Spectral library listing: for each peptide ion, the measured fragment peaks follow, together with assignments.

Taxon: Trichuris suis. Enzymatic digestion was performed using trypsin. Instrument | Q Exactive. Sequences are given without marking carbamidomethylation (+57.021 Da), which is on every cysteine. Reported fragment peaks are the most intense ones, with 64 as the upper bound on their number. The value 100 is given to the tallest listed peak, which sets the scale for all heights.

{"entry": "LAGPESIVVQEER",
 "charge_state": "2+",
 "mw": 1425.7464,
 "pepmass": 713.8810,
 "peaks": [[102.056, 4, "Imm-E"], [110.072, 73], [115.087, 5], [120.081, 6], [126.055, 16], [127.040, 7], [127.087, 17, "GP-CO internal"], [129.103, 29], [130.087, 8], [136.076, 16], [138.055, 26], [147.113, 10], [155.082, 27, "GP internal"], [157.134, 18, "a2"], [168.066, 7], [175.119, 26, "y1"], [183.149, 5], [185.129, 14, "b2"], [185.165, 4], [199.108, 14, "PE-CO internal"], [201.123, 4, "SI internal"], [204.087, 9], [209.030, 5], [209.140, 11], [213.087, 4], [223.156, 5], [227.103, 30, "PE internal"], [237.135, 7], [240.135, 5], [242.151, 5, "b3"], [244.165, 9], [251.151, 5], [252.133, 5], [256.130, 6], [284.124, 25, "GPE internal"], [296.125, 6, "PES-H2O internal"], [304.162, 17, "y2"], [314.135, 11, "PES internal"], [322.188, 5], [353.145, 8], [355.159, 6, "AGPE internal"], [371.155, 6, "GPES internal"], [373.210, 8], [405.226, 5], [409.217, 9], [413.167, 6], [433.204, 10, "y3"], [438.230, 4], [456.245, 9, "VVQE internal"], [466.229, 5], [537.265, 6, "b6-H2O"], [541.260, 4], [561.263, 27, "y4"], [584.308, 5, "y10-H2O++"], [593.311, 12, "y10++"], [660.331, 56, "y5"], [759.400, 100, "y6"], [872.486, 37, "y7"], [959.516, 62, "y8"], [1070.554, 6, "y9-H2O"], [1088.556, 18, "y9"], [1185.614, 10, "y10"], [1242.636, 20, "y11"], [1313.659, 4, "y12"]]}
Estimated confidence: confident, 99%

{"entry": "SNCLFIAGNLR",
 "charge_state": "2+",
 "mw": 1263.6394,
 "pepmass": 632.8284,
 "peaks": [[110.072, 7], [115.051, 3], [120.081, 11, "Imm-F"], [129.076, 2], [129.103, 12], [132.076, 2], [133.043, 42, "Imm-C(cam)"], [133.055, 3], [136.076, 4], [147.113, 3], [148.175, 2], [157.061, 5], [158.092, 2, "y1-NH3"], [167.044, 3], [171.851, 2], [174.088, 3, "a2"], [175.119, 15, "y1"], [183.113, 2], [184.072, 2, "b2-H2O"], [185.056, 6, "b2-NH3"], [185.129, 2, "IA internal"], [202.082, 23, "b2"], [219.109, 11], [233.165, 5, "LF-CO internal"], [243.109, 3, "AGN internal"], [246.127, 19, "CL-CO internal"], [253.093, 3], [254.077, 8], [261.160, 3, "LF internal"], [271.104, 33], [271.176, 3, "y2-NH3"], [274.122, 9, "CL internal"], [275.080, 4, "NC internal"], [288.203, 4, "y2"], [317.092, 3], [334.117, 5, "a3"], [339.166, 9], [345.087, 7, "b3-NH3"], [356.192, 8, "IAGN internal"], [362.113, 39, "b3"], [366.177, 5], [367.161, 6], [384.188, 12], [402.244, 2, "y3"], [421.192, 10, "CLF internal"], [430.177, 5], [442.239, 3, "y4-NH3"], [457.185, 2, "b4-H2O"], [458.171, 3, "b4-NH3"], [459.267, 24, "y4"], [475.195, 5, "b4"], [486.238, 4], [513.275, 3, "y5-NH3"], [530.305, 60, "y5"], [577.242, 2], [594.277, 2], [605.236, 2, "b5-NH3"], [622.263, 2, "b5"], [638.350, 4], [643.389, 68, "y6"], [773.426, 3, "y7-NH3"], [790.457, 100, "y7"], [903.541, 34, "y8"], [1063.571, 16, "y9"]]}
Estimated confidence: confident, 99%

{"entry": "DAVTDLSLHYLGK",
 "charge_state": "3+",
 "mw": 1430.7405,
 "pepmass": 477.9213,
 "peaks": [[99.056, 8], [101.071, 7], [104.053, 6], [110.072, 27, "Imm-H"], [120.081, 45], [128.107, 11], [129.102, 26, "y1-H2O"], [130.086, 12, "y1-NH3"], [136.076, 15, "Imm-Y"], [141.066, 18], [143.118, 8], [147.113, 20, "y1"], [159.077, 100, "a2"], [171.077, 11], [173.128, 20, "VT-CO internal"], [175.119, 11], [183.149, 17], [185.165, 11], [186.124, 6, "y2-H2O"], [187.071, 63, "b2"], [189.087, 12, "TD-CO internal"], [199.180, 23], [201.123, 30, "VT internal"], [204.134, 28, "y2"], [211.119, 6], [213.161, 10], [217.082, 29, "TD internal"], [217.134, 7], [240.134, 8], [251.150, 6, "LH internal"], [262.151, 6], [265.155, 7], [298.140, 8, "VTD-H2O internal"], [301.130, 11, "HY internal"], [316.150, 7, "VTD internal"], [317.219, 13, "y3"], [338.179, 9], [395.204, 7], [399.188, 6], [409.231, 6, "y7++"], [414.215, 12, "LHY internal"], [428.192, 8], [454.239, 7], [465.774, 10, "y8++"], [466.269, 8], [480.282, 21, "y4"], [501.245, 11, "SLHY internal"], [523.288, 9, "y9++"], [542.270, 6], [573.811, 10, "y10++"], [601.391, 6], [614.329, 15], [617.342, 25, "y5"], [656.315, 13], [712.429, 8], [729.472, 9], [730.432, 13], [800.334, 6], [817.456, 32, "y7"], [830.400, 6], [903.387, 7], [930.543, 13, "y8"], [931.567, 7], [1045.567, 11, "y9"]]}
Estimated confidence: confident, 99%